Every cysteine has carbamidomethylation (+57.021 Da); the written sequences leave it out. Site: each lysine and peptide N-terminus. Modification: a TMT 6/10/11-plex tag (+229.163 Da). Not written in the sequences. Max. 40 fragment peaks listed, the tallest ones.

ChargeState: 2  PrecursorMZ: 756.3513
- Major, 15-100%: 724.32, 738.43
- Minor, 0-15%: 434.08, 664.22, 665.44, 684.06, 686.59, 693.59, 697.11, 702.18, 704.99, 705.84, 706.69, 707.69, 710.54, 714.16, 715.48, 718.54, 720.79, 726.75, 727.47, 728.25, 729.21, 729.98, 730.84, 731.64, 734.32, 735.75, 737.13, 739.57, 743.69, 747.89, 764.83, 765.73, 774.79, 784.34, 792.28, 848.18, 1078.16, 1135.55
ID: not identified
Precursor neutral mass: 1510.688 Da

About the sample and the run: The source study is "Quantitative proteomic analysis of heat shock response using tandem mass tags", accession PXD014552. Sampled organism(s): Saccharomyces cerevisiae. Yeast proteome changes during the heat shock response were quantified with TMT 2-plex labelling to assess the precision of peptide-level quantitation using multinotch MS3. Each labelled mix combines two conditions, was fractionated by basic-pH reversed-phase chromatography, and was analysed as a series of fractions; three such experiments were run. Sample details: run type: fraction series; method: TMT 2-plex, multinotch SPS-MS3, Orbitrap Fusion; fraction: fraction 5. Fragment m/z values are accurate only to about 0.5.